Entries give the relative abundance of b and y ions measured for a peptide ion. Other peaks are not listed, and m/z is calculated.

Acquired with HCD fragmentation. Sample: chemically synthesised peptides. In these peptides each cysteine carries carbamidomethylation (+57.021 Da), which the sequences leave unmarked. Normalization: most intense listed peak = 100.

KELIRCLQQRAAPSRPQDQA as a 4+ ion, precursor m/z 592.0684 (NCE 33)
(457.268, 1.9%) = b7++
(603.341, 4.4%) = b15+++
(665.682, 5.3%) = y17+++
(678.378, 4.3%) = b17+++
(703.376, 39.4%) = y18+++
(716.720, 36.5%) = b18+++
(746.390, 100.0%) = y19+++
(759.406, 16.8%) = b19+++
(863.426, 3.5%) = y15++

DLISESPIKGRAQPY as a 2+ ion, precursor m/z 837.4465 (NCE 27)
(182.081, 18.9%) = y1
(229.118, 56.1%) = b2
(279.134, 84.7%) = y2
(342.202, 29.0%) = b3
(429.234, 18.0%) = b4
(515.296, 13.4%) = y9++
(558.277, 19.0%) = b5
(558.812, 32.4%) = y10++
(645.309, 15.3%) = b6
(666.849, 78.3%) = y12++
(691.352, 41.7%) = y6
(698.383, 100.0%) = b13++
(723.391, 54.5%) = y13++
(779.933, 37.3%) = y14++
(819.447, 34.8%) = y7
(1029.584, 98.6%) = y9
(1116.616, 43.0%) = y10
(1332.691, 35.4%) = y12

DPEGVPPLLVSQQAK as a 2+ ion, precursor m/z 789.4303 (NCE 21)
(147.113, 0.3%) = y1
(213.087, 1.1%) = b2
(342.130, 2.7%) = b3
(346.208, 0.3%) = y3
(399.151, 13.4%) = b4
(474.267, 0.4%) = y4
(498.219, 79.1%) = b5
(540.824, 34.1%) = y10++
(561.299, 2.6%) = y5
(590.358, 0.3%) = y11++
(595.272, 1.8%) = b6
(618.869, 0.5%) = y12++
(660.367, 1.3%) = y6
(683.390, 0.4%) = y13++
(731.917, 0.7%) = y14++
(773.452, 1.2%) = y7
(805.409, 0.8%) = b8
(918.493, 1.0%) = b9
(983.588, 2.7%) = y9
(1017.562, 1.7%) = b10
(1080.641, 100.0%) = y10
(1104.594, 0.3%) = b11
(1179.710, 1.2%) = y11
(1236.731, 2.9%) = y12

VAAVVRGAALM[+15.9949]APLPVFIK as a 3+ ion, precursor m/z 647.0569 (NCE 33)
(147.113, 18.7%) = y1
(171.113, 36.3%) = b2
(204.136, 7.2%) = y3++
(242.150, 20.8%) = b3
(260.197, 13.7%) = y2
(302.197, 4.3%) = y5++
(327.208, 2.2%) = b7++
(341.218, 6.7%) = b4
(362.727, 1.8%) = b8++
(398.245, 14.1%) = b9++
(407.265, 55.1%) = y3
(442.784, 2.7%) = y8++
(454.787, 11.5%) = b10++
(506.334, 2.9%) = y4
(516.302, 2.0%) = y9++
(528.305, 13.9%) = b11++
(563.824, 2.9%) = b12++
(596.388, 3.6%) = b6
(603.386, 96.5%) = y5
(612.350, 6.5%) = b13++
(724.446, 10.4%) = b8
(750.442, 2.9%) = y14++
(795.484, 68.7%) = b9
(799.976, 9.9%) = y15++
(813.523, 100.0%) = y7
(849.510, 5.9%) = y16++
(884.560, 37.3%) = y8
(885.029, 10.5%) = y17++
(908.568, 56.4%) = b10
(1031.596, 8.8%) = y9
(1055.603, 7.7%) = b11
(1126.640, 12.2%) = b12
(1223.693, 4.7%) = b13
(1336.777, 1.7%) = b14

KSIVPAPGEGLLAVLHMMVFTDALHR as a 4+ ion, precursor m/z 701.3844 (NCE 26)
(175.119, 9.5%) = y1
(216.134, 4.6%) = b2
(248.653, 7.1%) = y4++
(263.173, 6.5%) = b5++
(306.167, 4.0%) = y5++
(312.178, 10.0%) = y2
(329.218, 6.9%) = b3
(347.218, 2.1%) = b7++
(356.690, 13.7%) = y6++
(425.262, 9.4%) = y3
(428.287, 57.5%) = b4
(430.225, 17.4%) = y7++
(440.250, 6.5%) = b9++
(453.222, 3.4%) = y11+++
(468.761, 18.7%) = b10++
(479.759, 4.9%) = y8++
(496.299, 12.3%) = y4
(525.303, 23.2%) = b11++
(528.315, 4.2%) = b16+++
(545.279, 2.8%) = y9++
(547.618, 6.0%) = y14+++
(581.845, 23.0%) = b12++
(585.313, 23.0%) = y15+++
(596.377, 60.0%) = b6
(610.799, 4.0%) = y10++
(611.326, 23.7%) = y5
(617.364, 18.4%) = b13++
(623.008, 9.4%) = y16+++
(642.015, 13.9%) = y17+++
(666.898, 10.7%) = b14++
(679.329, 30.3%) = y11++
(685.029, 3.8%) = y18+++
(712.374, 25.0%) = y6
(723.440, 3.5%) = b15++
(731.404, 7.4%) = b21+++
(735.871, 33.4%) = y12++
(736.387, 100.0%) = y20+++
(750.451, 6.7%) = b8
(760.066, 6.0%) = y21+++
(785.405, 33.8%) = y13++
(791.969, 9.8%) = b16++
(792.417, 56.0%) = y22+++
(793.425, 37.1%) = b23+++
(820.924, 84.5%) = y14++
(825.440, 12.5%) = y23+++
(857.490, 11.6%) = b17++
(859.442, 25.0%) = y7
(877.466, 53.6%) = y15++
(879.493, 14.7%) = b9
(923.010, 15.6%) = b18++
(934.008, 4.8%) = y16++
(936.515, 38.7%) = b10
(958.510, 5.9%) = y8
(962.518, 17.4%) = y17++
(972.544, 24.8%) = b19++
(1046.078, 6.6%) = b20++
(1049.599, 28.5%) = b11
(1055.550, 9.5%) = y19++
(1104.077, 8.8%) = y20++
(1188.122, 6.0%) = y22++
(1189.634, 8.2%) = b23++
(1220.591, 3.6%) = y10

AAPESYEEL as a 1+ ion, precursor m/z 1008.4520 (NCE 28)
(456.209, 11.5%) = b5
(619.272, 12.5%) = b6
(748.315, 12.2%) = b7
(866.378, 100.0%) = y7
(877.357, 17.3%) = b8

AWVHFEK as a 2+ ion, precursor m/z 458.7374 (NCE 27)
(147.113, 11.7%) = y1
(258.124, 66.7%) = b2
(276.155, 4.4%) = y2
(280.645, 2.9%) = y4++
(330.179, 7.6%) = y5++
(357.192, 2.9%) = b3
(423.219, 56.9%) = y6++
(423.224, 56.9%) = y3
(494.251, 6.0%) = b4
(560.283, 50.5%) = y4
(641.319, 8.4%) = b5
(659.351, 100.0%) = y5
(770.362, 7.6%) = b6
(845.430, 9.2%) = y6

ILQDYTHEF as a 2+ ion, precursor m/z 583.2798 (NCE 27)
(166.086, 27.9%) = y1
(227.175, 42.3%) = b2
(355.234, 12.3%) = b3
(432.188, 23.6%) = y3
(470.196, 14.0%) = y7++
(526.738, 15.5%) = y8++
(533.235, 19.2%) = y4
(696.299, 22.4%) = y5
(811.326, 57.3%) = y6
(939.384, 100.0%) = y7
(1052.468, 43.7%) = y8

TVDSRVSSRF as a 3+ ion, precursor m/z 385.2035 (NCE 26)
(166.086, 2.8%) = y1
(201.123, 5.0%) = b2
(316.150, 0.5%) = b3
(322.187, 0.8%) = y2
(409.219, 0.8%) = y3
(419.730, 29.9%) = y7++
(477.244, 100.0%) = y8++
(496.251, 1.5%) = y4
(526.778, 26.1%) = y9++
(595.320, 1.3%) = y5

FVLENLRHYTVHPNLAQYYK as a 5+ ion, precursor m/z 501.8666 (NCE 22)
(147.113, 7.9%) = y1
(237.123, 3.2%) = y3++
(247.144, 39.4%) = b2
(301.153, 3.4%) = y4++
(310.176, 10.8%) = y2
(336.671, 2.1%) = y5++
(337.191, 1.5%) = b8+++
(360.228, 1.2%) = b3
(391.545, 0.4%) = b9+++
(393.213, 1.1%) = y6++
(425.228, 0.5%) = b10+++
(473.239, 24.2%) = y3
(489.271, 1.5%) = b4
(498.761, 100.0%) = y8++
(499.589, 4.5%) = y12+++
(503.937, 36.3%) = b12+++
(505.283, 8.2%) = b8++
(545.276, 0.8%) = y13+++
(567.291, 0.6%) = y9++
(574.302, 27.6%) = b14+++
(586.814, 3.6%) = b9++
(597.309, 1.9%) = y14+++
(601.298, 25.4%) = y4
(611.997, 34.5%) = b15+++
(616.825, 0.9%) = y10++
(635.676, 15.7%) = b16+++
(637.338, 2.5%) = b10++
(667.349, 3.1%) = y11++
(672.335, 6.3%) = y5
(673.018, 5.7%) = y16+++
(678.362, 7.5%) = b17+++
(686.872, 5.4%) = b11++
(716.032, 10.2%) = y17+++
(748.880, 2.0%) = y12++
(753.727, 2.9%) = y18+++
(755.402, 1.2%) = b12++
(785.419, 4.1%) = y6
(872.499, 0.6%) = b7
(899.462, 1.4%) = y7
(953.010, 1.2%) = b16++
(996.515, 1.0%) = y8
(1017.039, 0.8%) = b17++

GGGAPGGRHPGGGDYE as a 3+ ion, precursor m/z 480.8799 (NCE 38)
(115.050, 17.8%) = b2
(148.060, 100.0%) = y1
(172.072, 89.3%) = b3
(243.109, 21.0%) = b4
(311.124, 9.5%) = y2
(340.162, 3.0%) = b5
(374.186, 1.9%) = b9++
(397.183, 0.7%) = b6
(422.712, 3.5%) = b10++
(451.223, 4.0%) = b11++
(454.204, 0.5%) = b7
(479.734, 2.2%) = b12++
(508.244, 2.5%) = b13++
(551.239, 1.1%) = y11++
(565.758, 35.9%) = b14++
(599.765, 9.4%) = y12++
(610.306, 13.5%) = b8
(635.284, 0.7%) = y13++
(647.290, 1.1%) = b15++
(694.268, 4.9%) = y7
(747.365, 25.3%) = b9
(844.417, 0.5%) = b10
(1101.471, 2.1%) = y11
(1130.509, 7.8%) = b14
(1198.524, 0.7%) = y12